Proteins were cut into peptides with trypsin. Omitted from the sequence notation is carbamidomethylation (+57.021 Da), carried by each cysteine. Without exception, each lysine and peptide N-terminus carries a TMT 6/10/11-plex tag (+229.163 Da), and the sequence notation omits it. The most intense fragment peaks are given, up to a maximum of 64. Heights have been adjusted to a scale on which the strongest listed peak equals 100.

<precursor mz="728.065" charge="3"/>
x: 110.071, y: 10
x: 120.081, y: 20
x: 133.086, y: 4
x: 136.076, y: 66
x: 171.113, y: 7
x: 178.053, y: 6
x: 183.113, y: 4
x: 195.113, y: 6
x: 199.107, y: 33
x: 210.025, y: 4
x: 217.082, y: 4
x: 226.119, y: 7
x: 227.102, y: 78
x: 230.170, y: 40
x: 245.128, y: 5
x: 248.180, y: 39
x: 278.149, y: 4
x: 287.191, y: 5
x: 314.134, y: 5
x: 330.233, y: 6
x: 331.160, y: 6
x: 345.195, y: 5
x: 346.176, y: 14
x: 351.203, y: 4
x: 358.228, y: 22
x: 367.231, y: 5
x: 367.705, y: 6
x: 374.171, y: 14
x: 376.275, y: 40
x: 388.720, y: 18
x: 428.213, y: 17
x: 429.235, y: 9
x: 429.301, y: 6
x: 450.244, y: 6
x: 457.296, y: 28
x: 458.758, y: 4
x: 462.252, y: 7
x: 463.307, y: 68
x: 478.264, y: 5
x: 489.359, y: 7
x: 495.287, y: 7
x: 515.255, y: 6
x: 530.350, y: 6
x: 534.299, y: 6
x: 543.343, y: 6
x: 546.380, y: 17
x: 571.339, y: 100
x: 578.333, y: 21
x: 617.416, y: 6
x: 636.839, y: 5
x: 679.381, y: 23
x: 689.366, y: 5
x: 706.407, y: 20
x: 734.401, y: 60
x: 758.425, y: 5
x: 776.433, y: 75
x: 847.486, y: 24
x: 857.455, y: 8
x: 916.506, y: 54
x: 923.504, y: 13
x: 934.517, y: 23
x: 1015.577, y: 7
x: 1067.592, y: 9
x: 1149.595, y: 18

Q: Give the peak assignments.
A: imm. F at 120.08 | imm. Y at 136.08 | int. AV at 171.11 | int. PT at 199.11 | int. TD at 217.08 | int. PE at 227.10 | tag ion at 230.17 | int. FP at 245.13 | b_1 at 287.19 | int. PTD at 314.13 | a_2 at 330.23 | int. FPT at 346.18 | b_2 at 358.23 | int. PEF at 374.17 | y_1 at 376.28 | y_5^2 at 388.72 | a_3 at 429.30 | b_3 at 457.30 | y_6^2 at 462.25 | y_2 at 463.31 | a_4 at 543.34 | b_4 at 571.34 | y_3 at 578.33 | y_4 at 679.38 | a_5 at 706.41 | b_5 at 734.40 | y_5-18 at 758.43 | y_5 at 776.43 | b_6 at 847.49 | b_7-18 at 916.51 | y_6 at 923.50 | b_7 at 934.52 | b_8-18 at 1015.58 | y_8 at 1149.60

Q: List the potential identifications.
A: GAVNYLSVPEFPTDSK - 0.99